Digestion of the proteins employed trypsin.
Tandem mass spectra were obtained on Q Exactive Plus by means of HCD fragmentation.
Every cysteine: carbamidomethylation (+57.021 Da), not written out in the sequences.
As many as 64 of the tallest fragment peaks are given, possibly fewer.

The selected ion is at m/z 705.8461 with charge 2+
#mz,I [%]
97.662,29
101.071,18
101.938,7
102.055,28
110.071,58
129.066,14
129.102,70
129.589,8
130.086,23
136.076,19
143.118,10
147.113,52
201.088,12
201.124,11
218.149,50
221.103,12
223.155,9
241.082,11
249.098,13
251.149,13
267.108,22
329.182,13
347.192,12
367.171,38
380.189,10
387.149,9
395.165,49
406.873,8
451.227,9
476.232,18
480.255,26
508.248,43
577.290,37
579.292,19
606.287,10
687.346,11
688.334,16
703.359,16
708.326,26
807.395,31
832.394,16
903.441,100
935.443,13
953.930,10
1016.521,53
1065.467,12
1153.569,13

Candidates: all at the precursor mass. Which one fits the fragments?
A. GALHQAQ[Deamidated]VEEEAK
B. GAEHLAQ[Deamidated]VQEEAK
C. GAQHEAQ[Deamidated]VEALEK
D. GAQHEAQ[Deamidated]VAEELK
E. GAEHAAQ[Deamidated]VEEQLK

Which one? B, GAEHLAQ[Deamidated]VQEEAK. b and y ions matched to peaks: 6 for A, 17 for B, 2 for C, 2 for D and 6 for E.

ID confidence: 99%
Peak labels: 147.113 = y1 | 218.149 = y2 | 347.192 = y3 | 476.232 = y4 | 703.359 = y6 | 832.394 = y7 | 903.441 = y8 | 1016.521 = y9 | 1153.569 = y10 | 577.290 = y10 2+ | 129.066 = b2 | 395.165 = b4 | 508.248 = b5 | 579.292 = b6 | 708.326 = b7 | 807.395 = b8 | 935.443 = b9 | 129.102 = y1-H2O | 130.086 = y1-NH3 | 201.124 = y2-NH3 | 329.182 = y3-H2O | 101.071 = a2 | 367.171 = a4 | 480.255 = a5 | 201.088 = AE internal | 223.155 = HL-CO internal | 249.098 = EH-H2O internal | 251.149 = HL internal | 267.108 = EH internal | 380.189 = EHL internal | 387.149 = QEE internal | 451.227 = AEHL internal | 102.055 = immonium E | 110.071 = immonium H